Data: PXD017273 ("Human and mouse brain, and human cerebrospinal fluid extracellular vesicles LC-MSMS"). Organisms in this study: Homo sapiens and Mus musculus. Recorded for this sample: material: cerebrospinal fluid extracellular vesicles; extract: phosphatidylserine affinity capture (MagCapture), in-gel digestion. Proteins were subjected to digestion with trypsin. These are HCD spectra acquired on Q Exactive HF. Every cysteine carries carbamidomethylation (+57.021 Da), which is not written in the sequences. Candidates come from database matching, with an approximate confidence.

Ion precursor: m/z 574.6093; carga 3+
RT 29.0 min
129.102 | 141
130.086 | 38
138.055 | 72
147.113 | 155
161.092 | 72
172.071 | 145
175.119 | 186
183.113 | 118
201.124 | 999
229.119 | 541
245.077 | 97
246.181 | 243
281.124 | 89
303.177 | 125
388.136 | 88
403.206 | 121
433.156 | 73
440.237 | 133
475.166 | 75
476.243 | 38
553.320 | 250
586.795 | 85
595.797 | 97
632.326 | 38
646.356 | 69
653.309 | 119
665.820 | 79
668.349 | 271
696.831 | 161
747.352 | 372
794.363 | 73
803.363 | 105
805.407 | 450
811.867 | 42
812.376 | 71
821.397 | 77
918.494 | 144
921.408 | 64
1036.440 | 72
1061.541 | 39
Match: VETSDEE(+14.02)IHDLHQR
ID confidence: 0.50
Also possible: VETSDE(+14.02)EIHDLHQR (0.35)
These differ only in where the modification sits.
Measured neutral mass: 1720.806 Da
Identified fragments (first sequence): y(1) = 175.119; y(2) = 303.177; y(3) = 440.237; y(4) = 553.320; y(5) = 668.349; y(6) = 805.407; y(6)^2 = 403.206; y(7) = 918.494; y(8) = 1061.541; y(9)^2 = 595.797; y(10)^2 = 653.309; y(11)^2 = 696.831; y(12)^2 = 747.352; y(13)^2 = 811.867; b(2) = 229.119; y(9)-H2O^2 = 586.795; y(13)-NH3^2 = 803.363; a(2) = 201.124; internal DE = 245.077; internal DEE(+14.02) = 388.136; internal ETSD = 433.156; internal SDEE(+14.02) = 475.166